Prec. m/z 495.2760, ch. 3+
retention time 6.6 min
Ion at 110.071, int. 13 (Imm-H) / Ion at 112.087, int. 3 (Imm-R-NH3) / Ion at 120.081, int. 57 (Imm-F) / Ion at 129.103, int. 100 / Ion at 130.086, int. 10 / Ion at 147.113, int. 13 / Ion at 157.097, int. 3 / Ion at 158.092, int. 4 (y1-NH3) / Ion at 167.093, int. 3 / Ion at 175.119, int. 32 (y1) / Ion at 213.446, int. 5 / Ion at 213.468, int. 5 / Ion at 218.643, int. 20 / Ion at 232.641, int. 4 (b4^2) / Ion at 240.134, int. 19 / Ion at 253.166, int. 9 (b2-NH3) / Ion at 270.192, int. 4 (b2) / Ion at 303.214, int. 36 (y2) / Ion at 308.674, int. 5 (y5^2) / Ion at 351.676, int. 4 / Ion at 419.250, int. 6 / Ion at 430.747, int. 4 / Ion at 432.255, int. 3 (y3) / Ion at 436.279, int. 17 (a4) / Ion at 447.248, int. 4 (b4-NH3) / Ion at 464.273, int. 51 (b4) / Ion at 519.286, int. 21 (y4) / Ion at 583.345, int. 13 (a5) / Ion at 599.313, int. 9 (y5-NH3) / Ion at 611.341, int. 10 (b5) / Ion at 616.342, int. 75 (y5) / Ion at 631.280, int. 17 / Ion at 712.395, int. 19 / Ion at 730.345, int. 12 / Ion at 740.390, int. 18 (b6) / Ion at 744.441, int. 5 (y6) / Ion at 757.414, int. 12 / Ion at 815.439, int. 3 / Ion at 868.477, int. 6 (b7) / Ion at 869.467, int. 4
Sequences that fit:
* LRGHFEKPSEKR (confidence 99%)
Molecular formula: C65H106N22O18 | Share of listed intensity explained: 60% | Precursor neutral mass: 1482.806 Da | Residues the ladder does not order: L1-R2, G3-H4

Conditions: The biological source of the sample is Hyphomicrobium sp. MC8b. Sample details: strain: MC8b; material: cells; medium: mineral minimal medium; time: exponential phase; genome: PRJEB40967. Proteins were subjected to digestion with trypsin. Acquisition instrument: Q Exactive HF.